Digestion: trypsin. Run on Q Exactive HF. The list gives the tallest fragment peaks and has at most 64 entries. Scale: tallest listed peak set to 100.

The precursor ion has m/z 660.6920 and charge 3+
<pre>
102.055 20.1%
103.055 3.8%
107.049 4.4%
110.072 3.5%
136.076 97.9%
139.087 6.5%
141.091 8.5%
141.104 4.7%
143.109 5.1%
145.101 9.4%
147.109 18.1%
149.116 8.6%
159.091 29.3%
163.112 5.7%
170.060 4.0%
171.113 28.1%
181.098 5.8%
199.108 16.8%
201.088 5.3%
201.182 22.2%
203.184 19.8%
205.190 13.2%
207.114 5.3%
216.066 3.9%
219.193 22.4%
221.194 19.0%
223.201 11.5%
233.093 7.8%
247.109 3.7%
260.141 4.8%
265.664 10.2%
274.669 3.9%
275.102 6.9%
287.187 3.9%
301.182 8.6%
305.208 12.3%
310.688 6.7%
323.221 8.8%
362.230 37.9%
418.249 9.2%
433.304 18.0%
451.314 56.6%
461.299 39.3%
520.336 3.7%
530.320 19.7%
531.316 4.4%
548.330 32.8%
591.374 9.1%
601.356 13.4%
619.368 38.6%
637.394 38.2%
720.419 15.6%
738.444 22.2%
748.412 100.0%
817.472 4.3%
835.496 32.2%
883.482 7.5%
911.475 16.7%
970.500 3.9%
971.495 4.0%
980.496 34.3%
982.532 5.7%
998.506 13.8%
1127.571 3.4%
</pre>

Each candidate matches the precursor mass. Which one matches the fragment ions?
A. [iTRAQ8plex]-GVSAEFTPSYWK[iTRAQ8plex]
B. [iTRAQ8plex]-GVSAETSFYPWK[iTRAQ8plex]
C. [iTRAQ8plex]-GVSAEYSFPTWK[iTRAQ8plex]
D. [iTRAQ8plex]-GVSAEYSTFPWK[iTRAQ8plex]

C = [iTRAQ8plex]-GVSAEYSFPTWK[iTRAQ8plex]. Match counts for b and y ions: 7 for A, 7 for B, 12 for C and 9 for D.

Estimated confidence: 99%
Peak annotations:
E immonium	102.055
Y immonium	136.076
W immonium	159.091
int. PT-CO	171.113
int. PT-H2O	181.098
int. PT	199.108
int. AE	201.088
cleaved tag	305.208
y2-NH3^2	310.688
b1	362.230
y4^2	418.249
a2	433.304
y1	451.314
b2	461.299
a3	520.336
b3-H2O	530.320
b3	548.330
a4	591.374
b4-H2O	601.356
b4	619.368
y2	637.394
y3-H2O	720.419
y3	738.444
b5	748.412
y4-H2O	817.472
y4	835.496
a6	883.482
b6	911.475
b7-H2O	980.496
b7	998.506
b8-H2O	1127.571